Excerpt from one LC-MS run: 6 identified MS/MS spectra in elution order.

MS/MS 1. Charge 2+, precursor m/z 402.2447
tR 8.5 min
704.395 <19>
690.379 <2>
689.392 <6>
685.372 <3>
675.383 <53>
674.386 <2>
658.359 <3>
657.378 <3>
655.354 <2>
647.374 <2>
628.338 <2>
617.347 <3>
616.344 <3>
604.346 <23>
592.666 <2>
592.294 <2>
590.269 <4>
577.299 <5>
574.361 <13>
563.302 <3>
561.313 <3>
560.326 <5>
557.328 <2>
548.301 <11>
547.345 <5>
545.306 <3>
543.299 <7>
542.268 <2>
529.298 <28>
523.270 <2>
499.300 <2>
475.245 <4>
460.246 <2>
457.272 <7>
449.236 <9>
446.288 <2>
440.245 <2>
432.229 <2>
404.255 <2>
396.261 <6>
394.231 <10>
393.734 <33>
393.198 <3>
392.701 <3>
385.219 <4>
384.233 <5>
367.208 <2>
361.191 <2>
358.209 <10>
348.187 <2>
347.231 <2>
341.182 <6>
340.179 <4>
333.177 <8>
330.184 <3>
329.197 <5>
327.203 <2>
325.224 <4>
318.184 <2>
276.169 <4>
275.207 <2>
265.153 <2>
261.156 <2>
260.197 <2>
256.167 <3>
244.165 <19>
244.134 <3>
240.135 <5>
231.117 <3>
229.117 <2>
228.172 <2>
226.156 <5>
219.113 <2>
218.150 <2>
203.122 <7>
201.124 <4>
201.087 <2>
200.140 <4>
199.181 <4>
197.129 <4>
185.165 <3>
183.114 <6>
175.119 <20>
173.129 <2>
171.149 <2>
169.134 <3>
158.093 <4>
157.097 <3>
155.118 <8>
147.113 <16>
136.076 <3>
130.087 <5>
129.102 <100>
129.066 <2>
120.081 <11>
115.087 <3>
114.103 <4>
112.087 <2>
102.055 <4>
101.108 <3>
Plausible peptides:
#1 KAFVNPK (0.99)
Assignments:
y1	147.113
y2	244.165
y3	358.209
y4	457.272
y5	604.346
y6	675.383
b2	200.140
b5	560.326
b6	657.378
y1-H2O	129.102
y1-NH3	130.087
y2-H2O	226.156
y3-NH3	341.182
y4-NH3	440.245
y6-NH3	658.359
b2-NH3	183.114
b3-H2O	329.197
b3-NH3	330.184
b5-NH3	543.299
a1	101.108
parent-NH3²⁺	393.734
int(AFV)	318.184
imm F	120.081

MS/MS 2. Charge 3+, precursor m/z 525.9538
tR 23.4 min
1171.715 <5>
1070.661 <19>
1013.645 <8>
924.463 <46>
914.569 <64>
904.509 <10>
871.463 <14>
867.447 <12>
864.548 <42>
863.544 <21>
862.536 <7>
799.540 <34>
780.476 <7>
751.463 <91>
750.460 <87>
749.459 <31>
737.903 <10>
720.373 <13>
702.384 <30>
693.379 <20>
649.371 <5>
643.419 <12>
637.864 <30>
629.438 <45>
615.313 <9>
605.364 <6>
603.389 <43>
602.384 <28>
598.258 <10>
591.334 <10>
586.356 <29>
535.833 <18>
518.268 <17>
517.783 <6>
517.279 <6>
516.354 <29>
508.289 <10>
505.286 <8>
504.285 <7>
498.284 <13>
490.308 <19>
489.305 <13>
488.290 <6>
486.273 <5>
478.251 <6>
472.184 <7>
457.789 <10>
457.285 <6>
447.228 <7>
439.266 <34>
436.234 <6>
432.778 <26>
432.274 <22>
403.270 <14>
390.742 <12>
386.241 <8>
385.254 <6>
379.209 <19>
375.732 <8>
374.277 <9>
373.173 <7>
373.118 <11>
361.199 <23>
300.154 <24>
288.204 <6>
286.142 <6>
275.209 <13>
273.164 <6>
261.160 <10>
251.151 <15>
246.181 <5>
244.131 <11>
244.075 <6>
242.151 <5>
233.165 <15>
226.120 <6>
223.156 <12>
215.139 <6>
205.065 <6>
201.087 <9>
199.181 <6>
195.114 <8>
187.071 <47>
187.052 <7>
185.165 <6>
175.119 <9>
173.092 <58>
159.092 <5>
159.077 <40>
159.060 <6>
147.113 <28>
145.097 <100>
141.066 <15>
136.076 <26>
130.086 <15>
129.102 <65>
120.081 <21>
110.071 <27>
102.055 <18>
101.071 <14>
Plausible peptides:
#1 TAECTGVDGIIIQKK (0.90)
Assignments:
y1	147.113
y2	275.209
y3	403.270
y4	516.354
y5	629.438
y7	799.540
y8	914.569
y8²⁺	457.789
y9	1013.645
y10	1070.661
y10²⁺	535.833
y11	1171.715
y11²⁺	586.356
y12²⁺	637.864
y13²⁺	702.384
y14²⁺	737.903
b2	173.092
y1-H2O	129.102
y1-NH3	130.086
y3-NH3	386.241
y13-H2O²⁺	693.379
a2	145.097
int(DGI)	286.142
int(TGVD)	373.173
imm Q	101.071
imm E	102.055

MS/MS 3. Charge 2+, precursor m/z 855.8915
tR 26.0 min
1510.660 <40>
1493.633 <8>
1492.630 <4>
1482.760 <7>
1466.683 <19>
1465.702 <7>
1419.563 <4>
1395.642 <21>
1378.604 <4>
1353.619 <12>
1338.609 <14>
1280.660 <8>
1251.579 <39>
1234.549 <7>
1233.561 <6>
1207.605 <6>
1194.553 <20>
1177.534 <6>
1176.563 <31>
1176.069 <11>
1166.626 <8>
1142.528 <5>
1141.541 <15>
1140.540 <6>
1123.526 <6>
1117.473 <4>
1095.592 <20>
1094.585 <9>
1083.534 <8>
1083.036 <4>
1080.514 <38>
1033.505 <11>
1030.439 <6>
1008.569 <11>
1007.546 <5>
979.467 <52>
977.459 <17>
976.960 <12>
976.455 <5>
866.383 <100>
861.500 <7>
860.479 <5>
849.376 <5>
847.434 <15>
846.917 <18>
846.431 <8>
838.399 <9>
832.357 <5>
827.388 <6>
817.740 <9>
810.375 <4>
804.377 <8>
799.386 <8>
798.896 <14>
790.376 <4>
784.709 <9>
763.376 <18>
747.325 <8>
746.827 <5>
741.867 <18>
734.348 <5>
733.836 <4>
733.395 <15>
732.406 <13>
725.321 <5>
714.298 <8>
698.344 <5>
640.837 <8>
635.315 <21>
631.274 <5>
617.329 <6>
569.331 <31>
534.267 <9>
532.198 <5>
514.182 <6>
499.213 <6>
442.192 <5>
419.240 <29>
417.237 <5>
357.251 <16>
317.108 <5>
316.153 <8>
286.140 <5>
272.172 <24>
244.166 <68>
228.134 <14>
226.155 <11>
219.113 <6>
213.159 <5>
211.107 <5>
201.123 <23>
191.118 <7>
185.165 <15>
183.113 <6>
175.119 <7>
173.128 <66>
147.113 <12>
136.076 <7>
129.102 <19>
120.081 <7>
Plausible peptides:
#1 TVDGSGNTICQTDFPR (0.90)
Assignments:
y1	175.119
y2	272.172
y3	419.240
y4	534.267
y5	635.315
y6	763.376
y7	866.383
y8	979.467
y9	1080.514
y10	1194.553
y11	1251.579
y12	1338.609
y13	1395.642
y14	1510.660
b2	201.123
b3	316.153
b7	631.274
y11-H2O	1233.561
y11-NH3	1234.549
y13-NH3	1378.604
y14-NH3	1493.633
y14-H2O²⁺	746.827
y14-NH3²⁺	747.325
b2-H2O	183.113
b5-H2O	442.192
b6-H2O	499.213
b9-H2O	827.388
a2	173.128
int(DGSG)	317.108
imm F	120.081

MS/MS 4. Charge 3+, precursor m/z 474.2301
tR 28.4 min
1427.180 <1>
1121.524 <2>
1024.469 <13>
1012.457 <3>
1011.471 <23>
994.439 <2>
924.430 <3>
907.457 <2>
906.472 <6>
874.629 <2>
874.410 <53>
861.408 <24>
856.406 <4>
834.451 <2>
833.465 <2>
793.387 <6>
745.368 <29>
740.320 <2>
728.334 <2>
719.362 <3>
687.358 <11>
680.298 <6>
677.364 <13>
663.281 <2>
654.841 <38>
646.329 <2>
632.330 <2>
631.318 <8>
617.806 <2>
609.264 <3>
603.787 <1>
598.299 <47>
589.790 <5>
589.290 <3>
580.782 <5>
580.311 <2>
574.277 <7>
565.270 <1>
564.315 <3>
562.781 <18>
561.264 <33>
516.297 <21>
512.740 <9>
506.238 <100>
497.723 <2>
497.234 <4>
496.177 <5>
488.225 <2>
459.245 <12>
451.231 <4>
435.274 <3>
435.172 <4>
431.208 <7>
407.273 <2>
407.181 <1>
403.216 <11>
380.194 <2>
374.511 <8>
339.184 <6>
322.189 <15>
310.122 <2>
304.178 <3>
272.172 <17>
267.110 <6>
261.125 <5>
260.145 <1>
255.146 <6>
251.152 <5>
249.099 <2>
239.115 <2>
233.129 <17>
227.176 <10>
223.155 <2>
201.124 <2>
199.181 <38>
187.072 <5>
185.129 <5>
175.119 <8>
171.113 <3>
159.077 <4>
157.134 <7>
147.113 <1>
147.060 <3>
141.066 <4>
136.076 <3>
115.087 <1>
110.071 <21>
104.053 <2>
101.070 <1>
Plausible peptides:
#1 ADIPYC[+71.0371]IDHFR (0.90)
Assignments:
y1	175.119
y2	322.189
y3	459.245
y4	574.277
y5	687.358
y6	861.408
y6²⁺	431.208
y7	1024.469
y7²⁺	512.740
y8	1121.524
y8²⁺	561.264
y8³⁺	374.511
y9²⁺	617.806
b2	187.072
y2-H2O	304.178
a2	159.077
int(PYC[+71.0371])	435.172
int(PYC[+71.0371]ID)	663.281
imm H	110.071
imm Y	136.076

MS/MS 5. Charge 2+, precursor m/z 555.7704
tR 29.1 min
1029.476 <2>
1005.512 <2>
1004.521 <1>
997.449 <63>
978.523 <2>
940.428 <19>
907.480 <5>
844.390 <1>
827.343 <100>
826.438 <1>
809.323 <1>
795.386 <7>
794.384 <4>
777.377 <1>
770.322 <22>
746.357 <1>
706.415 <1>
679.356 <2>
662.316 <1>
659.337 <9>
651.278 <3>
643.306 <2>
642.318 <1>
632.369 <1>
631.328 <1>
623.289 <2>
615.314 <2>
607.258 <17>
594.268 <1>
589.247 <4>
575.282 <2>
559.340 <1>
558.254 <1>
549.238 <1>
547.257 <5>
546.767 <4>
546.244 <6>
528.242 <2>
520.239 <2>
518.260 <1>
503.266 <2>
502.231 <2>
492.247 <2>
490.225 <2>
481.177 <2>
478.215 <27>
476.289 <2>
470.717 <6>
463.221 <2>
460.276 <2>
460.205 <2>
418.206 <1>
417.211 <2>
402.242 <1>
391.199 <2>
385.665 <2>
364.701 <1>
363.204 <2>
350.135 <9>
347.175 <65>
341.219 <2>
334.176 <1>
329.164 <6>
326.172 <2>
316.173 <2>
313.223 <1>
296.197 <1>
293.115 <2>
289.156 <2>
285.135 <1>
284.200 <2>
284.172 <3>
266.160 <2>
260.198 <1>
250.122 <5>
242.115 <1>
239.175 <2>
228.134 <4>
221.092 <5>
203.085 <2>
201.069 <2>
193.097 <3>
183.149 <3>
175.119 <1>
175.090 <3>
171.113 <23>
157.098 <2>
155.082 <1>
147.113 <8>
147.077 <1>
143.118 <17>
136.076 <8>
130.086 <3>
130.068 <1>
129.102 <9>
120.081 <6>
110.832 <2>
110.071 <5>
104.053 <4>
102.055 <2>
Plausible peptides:
#1 LGLGYEMPCK (0.90)
Assignments:
y1	147.113
y2	250.122
y3	347.175
y4	478.215
y5	607.258
y6	770.322
y6²⁺	385.665
y7	827.343
y8	940.428
y8²⁺	470.717
y9	997.449
b2	171.113
b3	284.200
b4	341.219
y1-H2O	129.102
y1-NH3	130.086
y3-H2O	329.164
y4-H2O	460.205
y5-H2O	589.247
y9-H2O²⁺	490.225
b6-H2O	615.314
b7-H2O	746.357
a2	143.118
a4	313.223
parent-H2O²⁺	546.767
parent-NH3²⁺	547.257
int(GY-CO)	193.097
int(PC)	201.069
int(GY)	221.092
int(GLG)	228.134
int(YE)	293.115
int(LGY)	334.176
int(GYE)	350.135
int(GLGY)	391.199
int(LGYE)	463.221
int(GYEM)	481.177
imm E	102.055
imm M	104.053
imm Y	136.076

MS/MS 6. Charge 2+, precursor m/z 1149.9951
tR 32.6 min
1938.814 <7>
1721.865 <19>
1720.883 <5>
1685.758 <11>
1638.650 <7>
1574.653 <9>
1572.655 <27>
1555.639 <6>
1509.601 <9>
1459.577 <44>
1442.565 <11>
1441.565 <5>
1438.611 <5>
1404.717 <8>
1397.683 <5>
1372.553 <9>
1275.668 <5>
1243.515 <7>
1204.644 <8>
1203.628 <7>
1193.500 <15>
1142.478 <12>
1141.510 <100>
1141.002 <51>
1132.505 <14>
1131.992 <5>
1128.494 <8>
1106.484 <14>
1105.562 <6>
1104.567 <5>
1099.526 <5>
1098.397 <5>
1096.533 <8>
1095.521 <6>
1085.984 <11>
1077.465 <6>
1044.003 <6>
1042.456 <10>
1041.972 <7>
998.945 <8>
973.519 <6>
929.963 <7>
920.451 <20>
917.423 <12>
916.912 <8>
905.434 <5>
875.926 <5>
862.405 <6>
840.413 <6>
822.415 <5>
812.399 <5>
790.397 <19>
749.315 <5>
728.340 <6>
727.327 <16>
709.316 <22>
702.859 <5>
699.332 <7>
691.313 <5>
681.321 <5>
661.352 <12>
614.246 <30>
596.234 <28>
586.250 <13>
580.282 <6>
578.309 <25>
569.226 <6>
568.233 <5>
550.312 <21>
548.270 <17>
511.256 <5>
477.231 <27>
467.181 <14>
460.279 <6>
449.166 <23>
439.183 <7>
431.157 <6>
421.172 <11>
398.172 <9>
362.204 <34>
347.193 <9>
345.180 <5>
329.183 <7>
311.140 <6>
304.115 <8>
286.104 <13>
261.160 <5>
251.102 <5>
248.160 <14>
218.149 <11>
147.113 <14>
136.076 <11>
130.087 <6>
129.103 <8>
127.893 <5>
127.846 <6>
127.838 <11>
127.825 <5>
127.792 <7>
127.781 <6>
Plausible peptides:
#1 ESSYFIISEDSNDELADNTK, carrying a sodium ion in place of a proton (+21.982 Da) at an undetermined site (0.90)
Assignments:
y1	147.113
y2	248.160
y3	362.204
y4	477.231
y5	548.270
y6	661.352
y7	790.397
y8	905.434
y10	1106.484
y11	1243.515
y12	1372.553
y13	1459.577
y14	1572.655
y15	1685.758
y16²⁺	916.912
y18²⁺	1041.972
b3	304.115
b4	467.181
b5	614.246
b6	727.327
b7	840.413
b10	1193.500
b13	1509.601
b14	1638.650
y1-H2O	129.103
y1-NH3	130.087
y3-NH3	345.180
y13-H2O	1441.565
y13-NH3	1442.565
y14-NH3	1555.639
b3-H2O	286.104
b4-H2O	449.166
b5-H2O	596.234
b6-H2O	709.316
b7-H2O	822.415
a4	439.183
a5	586.250
a6	699.332
parent-H2O²⁺	1141.002
int(SY)	251.102
int(FI)	261.160
int(YF)	311.140
int(SYF)	398.172
int(SYFI)	511.256
imm Y	136.076
parent-H2O²⁺ isotope	1141.510

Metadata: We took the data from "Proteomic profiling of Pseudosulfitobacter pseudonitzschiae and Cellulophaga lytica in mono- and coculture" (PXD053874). Species listed for the study: Cellulophaga lytica and Pseudosulfitobacter pseudonitzschiae. Sample conditions: material: cells from agar colonies; medium: RMAR agar (1.2% agar). Enzyme used for proteolysis: trypsin. Recorded with HCD fragmentation (instrument: Orbitrap Exploris 480).